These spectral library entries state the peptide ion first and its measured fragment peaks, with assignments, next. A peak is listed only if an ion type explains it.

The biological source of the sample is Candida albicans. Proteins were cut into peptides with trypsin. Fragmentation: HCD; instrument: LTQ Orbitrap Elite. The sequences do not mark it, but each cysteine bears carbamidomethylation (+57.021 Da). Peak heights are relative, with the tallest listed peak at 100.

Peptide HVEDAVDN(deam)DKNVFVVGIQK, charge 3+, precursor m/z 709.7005
101.072:13% <Imm-Q>
110.072:100% <Imm-H>
120.082:17% <Imm-F>
129.103:73% <y1-H2O>
130.087:16% <y1-NH3>
147.114:23% <y1>
209.141:69% <a2>
237.136:60% <b2>
257.162:19% <y2-H2O>
258.147:29% <y2-NH3>
275.173:22% <y2>
348.168:11% <b3-H2O>
445.279:29% <y4>
481.206:12% <b4>
544.349:18% <y5>
552.244:23% <b5>
643.418:13% <y6>
651.313:18% <b6>
766.335:16% <b7>
790.488:29% <y7>
881.364:10% <b8>
996.386:11% <b9>
1003.601:12% <y9>
Probability correct: 0.98

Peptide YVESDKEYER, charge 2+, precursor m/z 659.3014
136.077:100% <Imm-Y>
175.120:25% <y1>
229.119:9% <int(VE)>
235.145:93% <a2>
263.140:25% <b2>
463.717:9% <y7 2+>
467.228:12% <y3>
519.233:18% <y8-H2O 2+>
528.239:12% <y8 2+>
577.774:13% <y9 2+>
596.270:10% <y4>
724.367:22% <y5>
839.397:9% <y6>
926.426:29% <y7>
1037.464:8% <y8-H2O>
1055.470:52% <y8>
Probability correct: 0.99

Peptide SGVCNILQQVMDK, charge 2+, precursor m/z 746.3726
101.072:43% <Imm-Q>
129.103:83% <y1-H2O>
130.087:50% <y1-NH3>
133.044:73% <Imm-C(cam)>
147.114:100% <y1>
244.131:41% <b3>
262.141:42% <y2>
388.168:27% <int(CNI)>
393.182:53% <y3>
492.252:34% <y4>
603.291:25% <y5-NH3>
620.311:31% <y5>
694.344:30% <y12-NH3 2+>
731.343:32% <y6-NH3>
748.364:44% <y6>
861.455:94% <y7>
1088.585:35% <y9>
Probability correct: 0.99

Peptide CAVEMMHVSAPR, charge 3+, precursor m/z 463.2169
102.056:13% <Imm-E>
104.054:14% <Imm-M>
110.072:100% <Imm-H>
133.044:37% <a1>
175.120:21% <y1>
204.082:58% <a2>
232.077:21% <b2>
255.147:20% <y2-NH3>
333.690:25% <y6 2+>
430.244:58% <y4>
529.315:46% <y5>
666.373:34% <y6>
797.415:15% <y7>
Probability correct: 0.99